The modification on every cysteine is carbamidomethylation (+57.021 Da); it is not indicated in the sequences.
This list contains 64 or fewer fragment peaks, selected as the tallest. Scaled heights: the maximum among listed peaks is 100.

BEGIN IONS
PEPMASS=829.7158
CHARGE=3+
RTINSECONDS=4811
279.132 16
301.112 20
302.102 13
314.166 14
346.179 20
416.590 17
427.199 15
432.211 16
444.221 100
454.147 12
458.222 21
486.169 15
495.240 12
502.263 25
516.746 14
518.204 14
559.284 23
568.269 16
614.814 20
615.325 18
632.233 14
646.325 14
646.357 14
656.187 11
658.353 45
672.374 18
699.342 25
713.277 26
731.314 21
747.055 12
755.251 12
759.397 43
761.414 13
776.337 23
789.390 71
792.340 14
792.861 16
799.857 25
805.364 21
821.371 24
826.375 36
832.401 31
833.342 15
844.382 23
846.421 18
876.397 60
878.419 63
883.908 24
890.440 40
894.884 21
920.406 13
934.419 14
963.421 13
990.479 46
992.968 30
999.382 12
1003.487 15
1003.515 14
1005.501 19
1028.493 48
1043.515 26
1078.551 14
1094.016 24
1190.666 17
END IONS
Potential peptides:
  GNEMAEVLMDFPQLTMTLPDGR plus a sodium ion in place of a proton (+21.982 Da), site not determined	90%
Measured neutral mass: 2486.126 Da
Assigned peaks: y4 444.221; y6 658.353; y7 789.390; y8 890.440; y9 1003.515; y9^2 502.263; y11^2 614.814; y17^2 992.968; y18^2 1028.493; y19^2 1094.016; b3 301.112; b6 632.233; b7 731.314; b8 844.382; y4-NH3 427.199; b5-NH3 486.169; b8-H2O 826.375; int LTM 346.179

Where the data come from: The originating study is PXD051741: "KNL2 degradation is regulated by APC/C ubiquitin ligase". The sample was sourced from Arabidopsis thaliana. GS-tagged KNL2 was affinity-purified on IgG magnetic beads from PSB-D cell extracts, separated by SDS-PAGE, and the gel lanes were sliced and digested in-gel with trypsin. Peptides were run on a C18 nanoLC coupled to a maXis plus UHR-QTOF with DDA and CID. The sample: extract: IgG bead affinity purification, in-gel tryptic digest. Digestion protease: trypsin. Recorded on maXis.